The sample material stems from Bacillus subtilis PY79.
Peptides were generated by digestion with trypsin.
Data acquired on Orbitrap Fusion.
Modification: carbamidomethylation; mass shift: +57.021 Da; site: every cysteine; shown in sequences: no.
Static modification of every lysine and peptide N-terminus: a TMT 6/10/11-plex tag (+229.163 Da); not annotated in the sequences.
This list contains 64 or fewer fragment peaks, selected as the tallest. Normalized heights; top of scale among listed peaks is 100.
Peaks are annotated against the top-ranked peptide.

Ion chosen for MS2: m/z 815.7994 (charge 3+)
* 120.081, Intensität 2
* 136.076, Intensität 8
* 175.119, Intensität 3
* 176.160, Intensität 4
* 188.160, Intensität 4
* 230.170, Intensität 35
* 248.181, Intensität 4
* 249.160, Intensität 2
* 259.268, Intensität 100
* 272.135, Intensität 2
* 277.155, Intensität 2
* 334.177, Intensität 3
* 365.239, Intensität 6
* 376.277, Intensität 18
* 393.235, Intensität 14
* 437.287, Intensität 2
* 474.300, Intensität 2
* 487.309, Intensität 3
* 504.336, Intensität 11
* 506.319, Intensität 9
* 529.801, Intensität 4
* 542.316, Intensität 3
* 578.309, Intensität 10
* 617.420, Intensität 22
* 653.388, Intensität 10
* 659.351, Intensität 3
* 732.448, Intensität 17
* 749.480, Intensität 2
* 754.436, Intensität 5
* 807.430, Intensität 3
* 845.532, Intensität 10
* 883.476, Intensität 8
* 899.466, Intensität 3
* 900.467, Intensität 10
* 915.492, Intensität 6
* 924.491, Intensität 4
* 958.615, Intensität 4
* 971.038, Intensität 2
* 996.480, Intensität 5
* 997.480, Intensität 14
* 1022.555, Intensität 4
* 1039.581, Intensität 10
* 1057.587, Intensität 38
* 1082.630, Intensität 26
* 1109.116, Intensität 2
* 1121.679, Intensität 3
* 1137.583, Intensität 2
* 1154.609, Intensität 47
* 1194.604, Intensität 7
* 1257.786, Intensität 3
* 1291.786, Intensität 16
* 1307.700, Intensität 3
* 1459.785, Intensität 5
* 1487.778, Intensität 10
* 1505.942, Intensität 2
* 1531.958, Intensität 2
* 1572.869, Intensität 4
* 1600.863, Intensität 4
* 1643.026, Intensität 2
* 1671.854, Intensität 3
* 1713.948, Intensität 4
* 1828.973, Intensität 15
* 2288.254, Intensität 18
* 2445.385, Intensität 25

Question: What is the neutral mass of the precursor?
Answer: 2444.376 Da, the result of (m/z minus 1.00728) times 3.

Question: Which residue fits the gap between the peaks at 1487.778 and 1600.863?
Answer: The gap amounts to 113.085; the matching residue is leucine or isoleucine (L/I) at residue mass 113.084.

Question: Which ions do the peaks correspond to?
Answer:
376.277,y1 +K
504.336,y2 +Q
617.420,y3 +L
732.448,y4 +D
845.532,y5 +I
958.615,y6 +I
1121.679,y7 +Y
1291.786,y9 +GI
393.235,b1 +Y
506.319,b2 +I
653.388,b3 +F
754.436,b4 +T
883.476,b5 +E
1039.581,b6 +R
1154.609,b7 +N[Deamidated]
1487.778,b10 +GIY
1600.863,b11 +I
1713.948,b12 +I
1828.973,b13 +D
487.309,y2-NH3
1022.555,b6-NH3
1137.583,b7-NH3
1194.604,b8-NH3
365.239,a1
1459.785,a10
1572.869,a11
2445.385,p
249.160,IY-CO internal
272.135,RN[Deamidated] internal
277.155,IY internal
334.177,GIY internal
120.081,imm. F
136.076,imm. Y
230.170,intact tag

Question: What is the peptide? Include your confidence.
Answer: YIFTERN[Deamidated]GIYIIDLQK
Estimated probability: 0.99

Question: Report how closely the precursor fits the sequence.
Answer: Taking 815.7980 as the calculated m/z, the error equals +1.7 ppm.